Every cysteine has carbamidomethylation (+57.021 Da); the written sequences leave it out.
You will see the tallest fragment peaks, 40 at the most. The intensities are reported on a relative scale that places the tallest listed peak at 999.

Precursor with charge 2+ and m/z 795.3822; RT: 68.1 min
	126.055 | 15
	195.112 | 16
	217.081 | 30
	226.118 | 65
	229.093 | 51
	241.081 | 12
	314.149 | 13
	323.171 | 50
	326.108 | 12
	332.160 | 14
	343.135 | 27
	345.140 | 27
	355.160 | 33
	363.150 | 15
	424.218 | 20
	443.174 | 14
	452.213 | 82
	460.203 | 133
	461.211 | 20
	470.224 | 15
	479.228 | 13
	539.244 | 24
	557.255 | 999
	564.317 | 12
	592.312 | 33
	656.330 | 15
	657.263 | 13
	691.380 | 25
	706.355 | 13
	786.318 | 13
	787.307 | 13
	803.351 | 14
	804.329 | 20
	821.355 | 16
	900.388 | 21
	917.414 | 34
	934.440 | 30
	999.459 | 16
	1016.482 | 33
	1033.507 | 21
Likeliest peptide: NNNPFSFLVPPQES
Assignment confidence: 99%
Modifications: none | Monoisotopic mass: 1588.7522 Da | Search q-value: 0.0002 | Protein's organism: Glycine max | Termini: one end was not made by the enzyme | Order not fixed by the main ion series: P4-F7, Q12-S14
Ion assignments:
	126.055 | 15 none
	195.112 | 16 internal PP
	217.081 | 30 y2-H2O
	226.118 | 65 internal PQ
	229.093 | 51 b2
	241.081 | 12 none
	314.149 | 13 internal PFS-H2O
	323.171 | 50 internal PPQ
	326.108 | 12 b3-NH3
	332.160 | 14 internal PFS
	343.135 | 27 b3
	345.140 | 27 y3-H2O
	355.160 | 33 internal PQE
	363.150 | 15 y3
	424.218 | 20 none
	443.174 | 14 y4-NH3
	452.213 | 82 internal PPQE
	460.203 | 133 y4
	461.211 | 20 none
	470.224 | 15 none
	479.228 | 13 internal PFSF
	539.244 | 24 y5-H2O
	557.255 | 999 y5
	564.317 | 12 none
	592.312 | 33 internal PFSFL
	656.330 | 15 none
	657.263 | 13 b6-NH3
	691.380 | 25 internal PFSFLV
	706.355 | 13 none
	786.318 | 13 none
	787.307 | 13 none
	803.351 | 14 b7-H2O
	804.329 | 20 b7-NH3
	821.355 | 16 b7
	900.388 | 21 none
	917.414 | 34 b8-NH3
	934.440 | 30 b8
	999.459 | 16 none
	1016.482 | 33 b9-NH3
	1033.507 | 21 b9

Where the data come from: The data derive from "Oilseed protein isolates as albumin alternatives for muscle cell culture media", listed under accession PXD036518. The study tests bulk oilseed protein isolates from rapeseed, cottonseed and soybean as cheap replacements for recombinant albumin in serum-free media for bovine muscle stem cells. The isolates were characterized by shotgun proteomics to relate their protein composition to their function in culture. Experimental condition: organism: Glycine max; material: soybean protein isolate; extract: alkaline extraction, acid precipitation, soluble at pH 7.2, ultrafiltration 3 kDa. The digesting enzyme was trypsin. Spectra were recorded on Orbitrap Exploris 480 using HCD fragmentation.